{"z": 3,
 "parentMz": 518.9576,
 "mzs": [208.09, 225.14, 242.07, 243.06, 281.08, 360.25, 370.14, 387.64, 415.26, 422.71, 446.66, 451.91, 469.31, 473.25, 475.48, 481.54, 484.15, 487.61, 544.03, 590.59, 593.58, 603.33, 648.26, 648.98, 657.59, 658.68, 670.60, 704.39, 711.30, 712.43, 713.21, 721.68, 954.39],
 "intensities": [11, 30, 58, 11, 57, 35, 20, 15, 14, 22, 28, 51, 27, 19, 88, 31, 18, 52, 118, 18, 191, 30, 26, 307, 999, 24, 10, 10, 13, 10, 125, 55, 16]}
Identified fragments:
m/z 360.25: y3
m/z 603.33: y5
m/z 422.71: y8^2
m/z 487.61: y9^2
m/z 544.03: y10^2
m/z 593.58: y11^2
m/z 657.59: y12^2
m/z 721.68: y13^2
m/z 481.54: y13^3
m/z 242.07: b2
m/z 469.31: b4
m/z 713.21: y13-17^2
m/z 225.14: b2-17
m/z 475.48: y4 or y13-18^3
Peptide call: LQQVIEAAVQN(deam)GRK
Conf.: 95%
Molecular formula: C66H115N21O22
Precursor error: -1.0 ppm
Matched intensity: 73%
Backbone bonds with an ion: 8 of 13
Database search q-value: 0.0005
Species: Bacillus subtilis
Order not shown by the fragments: A7-V9, Q10-N11, G12-K14

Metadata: In terms of species, the sample is from Bacillus subtilis subsp. subtilis str. 168. The study looks for new ribosome rescue factors in Bacillus subtilis and identifies YlmH as a ribosome-associated quality control factor. Proteomics of anti-FLAG pull-downs (YlmH-FLAG, other tagged proteins and an untagged control) confirmed that YlmH co-purifies with 50S ribosomal subunit proteins. Sample conditions: strain: 168; material: cells; medium: LB; extract: anti-FLAG affinity pull-down, in-gel tryptic digest. Digestion of the proteins employed trypsin. Instrument | Q Exactive Plus. Fragment masses are of low resolution, good to about 0.5 m/z.